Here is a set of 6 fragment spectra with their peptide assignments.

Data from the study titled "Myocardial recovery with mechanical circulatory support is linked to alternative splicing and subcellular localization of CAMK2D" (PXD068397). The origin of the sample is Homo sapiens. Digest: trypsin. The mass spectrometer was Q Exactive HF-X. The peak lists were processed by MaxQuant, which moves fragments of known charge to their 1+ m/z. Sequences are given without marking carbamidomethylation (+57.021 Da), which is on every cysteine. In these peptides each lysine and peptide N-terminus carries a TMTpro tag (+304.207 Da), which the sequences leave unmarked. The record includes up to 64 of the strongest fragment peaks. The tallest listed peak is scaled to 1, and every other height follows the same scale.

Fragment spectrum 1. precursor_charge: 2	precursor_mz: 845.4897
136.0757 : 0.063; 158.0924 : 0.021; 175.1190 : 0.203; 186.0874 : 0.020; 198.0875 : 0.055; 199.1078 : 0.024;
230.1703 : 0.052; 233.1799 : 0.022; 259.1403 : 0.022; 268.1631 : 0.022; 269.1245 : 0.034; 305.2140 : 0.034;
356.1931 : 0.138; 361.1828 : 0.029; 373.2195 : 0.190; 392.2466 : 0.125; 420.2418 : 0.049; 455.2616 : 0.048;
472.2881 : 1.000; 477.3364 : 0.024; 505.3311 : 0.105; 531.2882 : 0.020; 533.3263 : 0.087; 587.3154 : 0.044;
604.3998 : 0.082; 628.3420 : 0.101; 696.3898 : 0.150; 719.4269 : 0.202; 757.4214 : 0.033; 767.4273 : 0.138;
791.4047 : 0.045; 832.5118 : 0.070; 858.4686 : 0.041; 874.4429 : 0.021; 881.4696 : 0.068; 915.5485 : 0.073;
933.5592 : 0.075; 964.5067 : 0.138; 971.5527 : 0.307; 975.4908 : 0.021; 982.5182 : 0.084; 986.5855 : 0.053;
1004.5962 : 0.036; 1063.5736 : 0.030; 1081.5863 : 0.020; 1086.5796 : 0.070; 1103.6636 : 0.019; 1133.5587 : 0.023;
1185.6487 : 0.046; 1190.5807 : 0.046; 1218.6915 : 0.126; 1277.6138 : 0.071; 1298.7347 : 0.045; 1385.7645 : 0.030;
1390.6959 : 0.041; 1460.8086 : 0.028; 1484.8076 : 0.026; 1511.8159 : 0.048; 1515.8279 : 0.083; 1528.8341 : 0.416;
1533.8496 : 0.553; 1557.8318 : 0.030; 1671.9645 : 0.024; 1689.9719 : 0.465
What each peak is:
mz,ion
175.1190,y1 +R
373.2195,y3 +PT
472.2881,y4 +V
587.3154,y5 +D
757.4214,y7 +AV
858.4686,y8 +T
971.5527,y9 +L
1086.5796,y10 +D
1185.6487,y11 +V
1298.7347,y12 +L
392.2466,b1 +S
505.3311,b2 +L
604.3998,b3 +V
719.4269,b4 +D
832.5118,b5 +L
933.5592,b6 +T
1004.5962,b7 +A
1103.6636,b8 +V
1218.6915,b9 +D
158.0924,y1-NH3
259.1403,y2-NH3
356.1931,y3-NH3
455.2616,y4-NH3
915.5485,b6-H2O
986.5855,b7-H2O
477.3364,a2
1689.9719,prec
199.1078,int. PT
305.2140,cleaved tag
Top hit: SLVDLTAVDVPTR, 0.99
PTMs: only the fixed ones; Molecular formula: C68[13C]7H129N17[15N]2O24; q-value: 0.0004

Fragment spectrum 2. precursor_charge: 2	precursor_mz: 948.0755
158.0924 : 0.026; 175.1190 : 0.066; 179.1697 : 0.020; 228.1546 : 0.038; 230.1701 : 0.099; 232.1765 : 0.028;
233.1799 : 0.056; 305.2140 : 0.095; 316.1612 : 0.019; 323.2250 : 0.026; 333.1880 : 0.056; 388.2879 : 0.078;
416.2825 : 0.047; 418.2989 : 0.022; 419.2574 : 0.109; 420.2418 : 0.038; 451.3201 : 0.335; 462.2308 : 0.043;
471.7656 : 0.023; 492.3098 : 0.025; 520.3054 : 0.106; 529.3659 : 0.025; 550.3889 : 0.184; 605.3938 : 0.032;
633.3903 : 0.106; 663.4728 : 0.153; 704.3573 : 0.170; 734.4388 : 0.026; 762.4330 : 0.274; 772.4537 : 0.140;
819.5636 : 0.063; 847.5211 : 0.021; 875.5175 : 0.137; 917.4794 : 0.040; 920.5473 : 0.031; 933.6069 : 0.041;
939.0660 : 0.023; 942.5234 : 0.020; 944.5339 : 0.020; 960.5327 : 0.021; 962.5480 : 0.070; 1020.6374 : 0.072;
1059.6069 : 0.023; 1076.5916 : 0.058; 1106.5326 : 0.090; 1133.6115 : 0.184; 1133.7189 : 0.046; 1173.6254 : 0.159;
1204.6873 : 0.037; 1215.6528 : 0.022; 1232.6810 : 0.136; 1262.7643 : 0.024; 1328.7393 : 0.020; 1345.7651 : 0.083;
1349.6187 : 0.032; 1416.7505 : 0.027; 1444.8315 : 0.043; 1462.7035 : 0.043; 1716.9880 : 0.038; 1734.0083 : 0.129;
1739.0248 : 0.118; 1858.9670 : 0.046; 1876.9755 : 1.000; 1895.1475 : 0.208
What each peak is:
mz,ion
451.3201,y1 +K
550.3889,y2 +V
663.4728,y3 +I
819.5636,y5 +GV
933.6069,y6 +N
1020.6374,y7 +S
1133.7189,y8 +L
1262.7643,y9 +E
419.2574,b1 +N
520.3054,b2 +T
633.3903,b3 +L
762.4330,b4 +E
875.5175,b5 +L
962.5480,b6 +S
1076.5916,b7 +N
1133.6115,b8 +G
1232.6810,b9 +V
1345.7651,b10 +I
1444.8315,b11 +V
944.5339,b6-H2O
1215.6528,b9-NH3
1328.7393,b10-NH3
492.3098,a2
605.3938,a3
734.4388,a4
847.5211,a5
1204.6873,a9
939.0660,prec-H2O++
1895.1475,prec
305.2140,cleaved tag
Top hit: NTLELSNGVIVK, 0.99
PTMs: only the fixed ones; Molecular formula: C72[13C]14H149N17[15N]4O25; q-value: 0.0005

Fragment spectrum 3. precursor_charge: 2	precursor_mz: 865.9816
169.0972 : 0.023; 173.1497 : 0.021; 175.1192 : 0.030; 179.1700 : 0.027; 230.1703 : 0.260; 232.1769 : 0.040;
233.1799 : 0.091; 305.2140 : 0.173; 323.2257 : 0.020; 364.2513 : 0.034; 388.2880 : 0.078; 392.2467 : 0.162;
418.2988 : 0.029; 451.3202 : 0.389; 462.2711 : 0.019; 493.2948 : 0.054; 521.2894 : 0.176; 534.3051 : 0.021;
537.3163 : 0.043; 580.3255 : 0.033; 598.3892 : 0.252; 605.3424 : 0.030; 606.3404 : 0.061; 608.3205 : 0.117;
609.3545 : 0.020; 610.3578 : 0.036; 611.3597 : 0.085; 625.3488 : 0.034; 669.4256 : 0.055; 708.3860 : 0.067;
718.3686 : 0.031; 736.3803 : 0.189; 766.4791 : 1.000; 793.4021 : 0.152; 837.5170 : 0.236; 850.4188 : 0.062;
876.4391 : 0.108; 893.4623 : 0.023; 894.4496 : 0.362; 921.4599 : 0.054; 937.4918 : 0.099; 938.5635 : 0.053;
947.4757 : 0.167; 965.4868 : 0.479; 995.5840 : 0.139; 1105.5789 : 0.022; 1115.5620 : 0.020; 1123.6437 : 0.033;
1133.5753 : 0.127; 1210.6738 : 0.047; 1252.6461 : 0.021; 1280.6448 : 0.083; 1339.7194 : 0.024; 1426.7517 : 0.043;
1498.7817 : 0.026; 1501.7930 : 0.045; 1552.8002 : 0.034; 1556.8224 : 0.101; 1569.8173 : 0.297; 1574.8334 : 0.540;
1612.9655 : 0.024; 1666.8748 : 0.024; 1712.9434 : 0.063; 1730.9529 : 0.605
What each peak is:
mz,ion
451.3202,y1 +K
598.3892,y2 +F
669.4256,y3 +A
766.4791,y4 +P
837.5170,y5 +A
938.5635,y6 +T
995.5840,y7 +G
1123.6437,y8 +Q
1210.6738,y9 +S
1339.7194,y10 +E
392.2467,b1 +S
521.2894,b2 +E
608.3205,b3 +S
736.3803,b4 +Q
793.4021,b5 +G
894.4496,b6 +T
965.4868,b7 +A
1133.5753,b9 +PA
1280.6448,b10 +F
718.3686,b4-H2O
876.4391,b6-H2O
947.4757,b7-H2O
1115.5620,b9-H2O
364.2513,a1
493.2948,a2
580.3255,a3
708.3860,a4
937.4918,a7
1105.5789,a9
1252.6461,a10
1730.9529,prec
169.0972,int. AP
305.2140,cleaved tag
Top hit: SESQGTAPAFK, 0.99
PTMs: only the fixed ones; Molecular formula: C64[13C]14H125N15[15N]4O24; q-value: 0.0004

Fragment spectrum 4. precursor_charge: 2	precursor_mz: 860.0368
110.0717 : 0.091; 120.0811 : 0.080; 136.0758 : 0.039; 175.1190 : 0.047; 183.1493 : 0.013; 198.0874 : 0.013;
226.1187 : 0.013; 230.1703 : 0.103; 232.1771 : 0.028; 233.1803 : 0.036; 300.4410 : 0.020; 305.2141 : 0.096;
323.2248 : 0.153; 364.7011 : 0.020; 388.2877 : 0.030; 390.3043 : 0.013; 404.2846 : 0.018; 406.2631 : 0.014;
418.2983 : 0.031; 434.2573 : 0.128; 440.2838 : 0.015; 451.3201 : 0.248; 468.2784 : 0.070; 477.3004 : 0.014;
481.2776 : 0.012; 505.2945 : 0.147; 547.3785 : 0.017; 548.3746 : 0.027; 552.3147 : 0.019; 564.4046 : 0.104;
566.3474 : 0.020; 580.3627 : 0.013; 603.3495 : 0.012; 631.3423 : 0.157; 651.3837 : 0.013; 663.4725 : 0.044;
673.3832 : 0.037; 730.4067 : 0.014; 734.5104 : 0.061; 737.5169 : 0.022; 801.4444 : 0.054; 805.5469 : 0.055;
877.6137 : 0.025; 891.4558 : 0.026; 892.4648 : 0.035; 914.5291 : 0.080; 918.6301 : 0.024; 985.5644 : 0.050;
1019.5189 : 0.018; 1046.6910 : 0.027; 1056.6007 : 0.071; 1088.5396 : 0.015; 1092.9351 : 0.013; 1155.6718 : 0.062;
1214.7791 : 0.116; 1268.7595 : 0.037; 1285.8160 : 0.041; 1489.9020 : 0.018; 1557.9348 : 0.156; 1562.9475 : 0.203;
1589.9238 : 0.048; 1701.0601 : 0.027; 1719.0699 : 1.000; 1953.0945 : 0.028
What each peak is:
mz,ion
451.3201,y1 +K
564.4046,y2 +L
663.4725,y3 +V
734.5104,y4 +A
805.5469,y5 +A
918.6301,y6 +L
1046.6910,y8 +GA
1214.7791,y10 +PA
1285.8160,y11 +A
434.2573,b1 +E
505.2945,b2 +A
673.3832,b4 +PA
730.4067,b5 +G
801.4444,b6 +A
914.5291,b7 +L
985.5644,b8 +A
1056.6007,b9 +A
1155.6718,b10 +V
1268.7595,b11 +L
547.3785,y2-NH3
406.2631,a1
477.3004,a2
1719.0699,prec
226.1187,int. PAG
481.2776,int. PAGALA
305.2141,cleaved tag
Top hit: EAPAGALAAVLK, 0.99
PTMs: only the fixed ones; Molecular formula: C66[13C]14H137N15[15N]4O21; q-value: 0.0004

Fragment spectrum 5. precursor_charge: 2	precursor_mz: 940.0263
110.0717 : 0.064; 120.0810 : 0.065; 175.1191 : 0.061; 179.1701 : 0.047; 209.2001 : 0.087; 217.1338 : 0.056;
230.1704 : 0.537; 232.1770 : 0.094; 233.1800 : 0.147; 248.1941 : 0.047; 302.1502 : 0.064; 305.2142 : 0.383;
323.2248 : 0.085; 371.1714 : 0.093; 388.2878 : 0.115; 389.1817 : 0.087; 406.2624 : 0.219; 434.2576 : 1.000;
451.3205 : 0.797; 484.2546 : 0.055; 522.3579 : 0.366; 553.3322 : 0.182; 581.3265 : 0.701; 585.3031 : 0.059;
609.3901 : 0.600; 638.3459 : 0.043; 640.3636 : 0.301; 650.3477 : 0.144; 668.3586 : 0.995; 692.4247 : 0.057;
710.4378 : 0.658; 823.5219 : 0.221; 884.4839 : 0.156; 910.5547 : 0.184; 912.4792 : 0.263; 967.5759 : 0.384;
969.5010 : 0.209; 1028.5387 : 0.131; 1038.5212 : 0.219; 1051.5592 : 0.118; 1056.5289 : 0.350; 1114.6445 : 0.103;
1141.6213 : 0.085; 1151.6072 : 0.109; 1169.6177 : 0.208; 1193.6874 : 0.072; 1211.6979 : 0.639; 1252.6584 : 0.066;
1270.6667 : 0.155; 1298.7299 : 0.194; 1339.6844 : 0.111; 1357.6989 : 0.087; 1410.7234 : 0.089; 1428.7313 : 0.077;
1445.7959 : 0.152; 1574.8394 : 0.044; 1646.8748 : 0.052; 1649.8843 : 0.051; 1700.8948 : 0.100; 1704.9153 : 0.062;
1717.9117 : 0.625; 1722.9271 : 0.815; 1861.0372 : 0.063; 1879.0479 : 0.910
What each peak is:
mz,ion
451.3205,y1 +K
522.3579,y2 +A
609.3901,y3 +S
710.4378,y4 +T
823.5219,y5 +I
910.5547,y6 +S
967.5759,y7 +G
1114.6445,y8 +F
1211.6979,y9 +P
1298.7299,y10 +S
1445.7959,y11 +F
434.2576,b1 +E
581.3265,b2 +F
668.3586,b3 +S
912.4792,b5 +PF
969.5010,b6 +G
1056.5289,b7 +S
1169.6177,b8 +I
1270.6667,b9 +T
1357.6989,b10 +S
1428.7313,b11 +A
692.4247,y4-H2O
1193.6874,y9-H2O
650.3477,b3-H2O
1038.5212,b7-H2O
1151.6072,b8-H2O
1252.6584,b9-H2O
1339.6844,b10-H2O
1410.7234,b11-H2O
406.2624,a1
553.3322,a2
640.3636,a3
884.4839,a5
1028.5387,a7
1141.6213,a8
1879.0479,prec
302.1502,int. PFG
389.1817,int. SPFG
120.0810,Imm-F
305.2142,cleaved tag
Top hit: EFSPFGSITSAK, 0.99
PTMs: only the fixed ones; Molecular formula: C74[13C]14H137N15[15N]4O25; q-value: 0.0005

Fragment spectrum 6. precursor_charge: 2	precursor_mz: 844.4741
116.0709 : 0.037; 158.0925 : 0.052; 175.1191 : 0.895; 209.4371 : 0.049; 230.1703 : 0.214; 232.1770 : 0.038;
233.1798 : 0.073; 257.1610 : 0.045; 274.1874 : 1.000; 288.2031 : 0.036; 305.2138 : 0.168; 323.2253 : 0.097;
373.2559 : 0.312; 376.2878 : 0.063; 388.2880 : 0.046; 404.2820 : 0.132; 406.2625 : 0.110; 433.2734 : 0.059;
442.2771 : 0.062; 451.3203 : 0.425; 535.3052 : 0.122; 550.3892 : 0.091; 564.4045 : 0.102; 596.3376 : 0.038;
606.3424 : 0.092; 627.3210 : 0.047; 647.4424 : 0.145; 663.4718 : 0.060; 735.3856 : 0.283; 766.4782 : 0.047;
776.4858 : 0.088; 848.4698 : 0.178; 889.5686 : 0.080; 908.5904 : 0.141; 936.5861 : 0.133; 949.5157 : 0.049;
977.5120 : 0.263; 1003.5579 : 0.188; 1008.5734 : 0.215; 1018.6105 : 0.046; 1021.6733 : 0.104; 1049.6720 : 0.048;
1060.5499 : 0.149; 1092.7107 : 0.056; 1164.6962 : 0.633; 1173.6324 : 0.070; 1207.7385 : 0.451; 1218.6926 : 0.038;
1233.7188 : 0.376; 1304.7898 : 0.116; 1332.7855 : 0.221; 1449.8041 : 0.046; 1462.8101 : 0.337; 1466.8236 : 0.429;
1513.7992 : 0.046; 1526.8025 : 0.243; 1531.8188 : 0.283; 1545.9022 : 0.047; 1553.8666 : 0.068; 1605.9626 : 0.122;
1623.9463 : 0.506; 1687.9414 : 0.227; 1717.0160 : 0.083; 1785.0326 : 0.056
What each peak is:
mz,ion
451.3203,y1 +K
564.4045,y2 +L
406.2625,b1 +T
535.3052,b2 +E
606.3424,b3 +A
735.3856,b4 +E
848.4698,b5 +L
977.5120,b6 +E
647.4424,y3-CH4SO
776.4858,y4-CH4SO
889.5686,y5-CH4SO
1018.6105,y6-CH4SO
1218.6926,y8-CH4SO
1060.5499,b7-CH4SO
1173.6324,b8-CH4SO
949.5157,a6
1687.9414,prec
305.2138,cleaved tag
Top hit: TEAELEM[+15.9949]LK, 0.90
PTMs: oxidation on M7; Molecular formula: C61[13C]14H128N12[15N]4O24S; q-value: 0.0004